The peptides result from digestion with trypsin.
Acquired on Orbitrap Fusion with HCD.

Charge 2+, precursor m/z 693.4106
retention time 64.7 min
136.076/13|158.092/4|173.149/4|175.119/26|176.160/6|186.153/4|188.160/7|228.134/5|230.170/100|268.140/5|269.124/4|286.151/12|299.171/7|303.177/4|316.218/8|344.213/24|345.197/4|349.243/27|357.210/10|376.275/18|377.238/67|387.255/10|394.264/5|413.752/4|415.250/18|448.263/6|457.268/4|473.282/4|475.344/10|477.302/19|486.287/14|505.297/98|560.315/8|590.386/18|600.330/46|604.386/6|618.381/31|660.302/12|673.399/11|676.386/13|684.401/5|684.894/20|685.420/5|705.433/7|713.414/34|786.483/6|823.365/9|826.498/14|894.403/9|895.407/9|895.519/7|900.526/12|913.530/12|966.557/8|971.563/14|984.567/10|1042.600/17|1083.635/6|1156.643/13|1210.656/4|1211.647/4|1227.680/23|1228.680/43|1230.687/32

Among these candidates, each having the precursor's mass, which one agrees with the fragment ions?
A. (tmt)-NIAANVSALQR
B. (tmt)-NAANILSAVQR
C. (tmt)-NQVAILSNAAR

(tmt)-NAANILSAVQR, choice B.

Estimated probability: 90%
Marked peaks:
y1-NH3	158.09
y1	175.12
cleaved tag	230.17
y2-NH3	286.15
int. ANI	299.17
y2	303.18
a1	316.22
b1	344.21
a2	387.26
b2	415.25
y4	473.28
b3	486.29
y5	560.32
b4	600.33
y6	673.40
precursor-H2O++	684.40
precursor-NH3++	684.89
a5	685.42
b5	713.41
y7	786.48
b6	826.50
b7-H2O	895.52
y8	900.53
b7	913.53
b8-H2O	966.56
y9	971.56
b8	984.57
y10	1042.60
b9	1083.64